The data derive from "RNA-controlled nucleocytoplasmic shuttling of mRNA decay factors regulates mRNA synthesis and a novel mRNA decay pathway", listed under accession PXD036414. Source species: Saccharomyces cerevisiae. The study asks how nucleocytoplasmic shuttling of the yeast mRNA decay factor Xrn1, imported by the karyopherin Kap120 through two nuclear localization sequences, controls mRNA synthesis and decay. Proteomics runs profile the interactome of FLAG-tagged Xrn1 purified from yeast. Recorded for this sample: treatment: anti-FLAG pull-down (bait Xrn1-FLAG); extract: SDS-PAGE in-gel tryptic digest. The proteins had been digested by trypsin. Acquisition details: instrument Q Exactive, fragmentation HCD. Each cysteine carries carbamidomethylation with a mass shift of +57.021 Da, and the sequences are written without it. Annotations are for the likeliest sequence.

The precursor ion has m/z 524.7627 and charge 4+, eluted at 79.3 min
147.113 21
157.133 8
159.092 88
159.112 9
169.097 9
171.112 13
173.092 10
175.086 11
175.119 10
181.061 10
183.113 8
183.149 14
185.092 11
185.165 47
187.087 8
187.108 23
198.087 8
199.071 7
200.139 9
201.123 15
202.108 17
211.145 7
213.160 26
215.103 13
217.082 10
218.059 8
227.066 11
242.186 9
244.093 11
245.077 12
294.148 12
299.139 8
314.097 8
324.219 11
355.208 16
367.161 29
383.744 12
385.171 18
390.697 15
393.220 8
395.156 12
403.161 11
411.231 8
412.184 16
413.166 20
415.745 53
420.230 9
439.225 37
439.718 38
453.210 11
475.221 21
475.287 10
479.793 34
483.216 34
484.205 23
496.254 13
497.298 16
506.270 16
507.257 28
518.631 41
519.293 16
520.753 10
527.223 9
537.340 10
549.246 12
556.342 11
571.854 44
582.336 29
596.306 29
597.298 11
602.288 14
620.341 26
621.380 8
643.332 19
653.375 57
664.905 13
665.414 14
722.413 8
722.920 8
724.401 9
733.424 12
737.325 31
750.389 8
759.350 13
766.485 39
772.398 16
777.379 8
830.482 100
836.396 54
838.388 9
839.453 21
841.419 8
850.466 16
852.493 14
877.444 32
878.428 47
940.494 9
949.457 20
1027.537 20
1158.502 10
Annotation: 147.113 y1 | 159.092 imm. W | 187.108 a2 | 200.139 y2-H2O | 201.123 y2-NH3 | 215.103 b2 | 355.208 y3 | 420.230 y7^2 | 582.336 y5 | 653.375 y6 | 777.379 y13^2 | 839.453 y7 | 841.419 y14^2 | 940.494 y8 | 1027.537 y9
Putative IDs:
1. VDEAKPNWESTWAVQHAK: almost certain, 99%
Mods: none
Calculated monoisotopic mass: 2095.0123 Da
Explained intensity: 18%
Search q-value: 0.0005
Source protein: 60S ribosome subunit biogenesis protein NOP8 (NOP8, Q08287)
Residues: 78-95
Species: Saccharomyces cerevisiae
Order not fixed by the main ion series: V1-D2, E3-A4, P6-E9, V14-Q15, H16-A17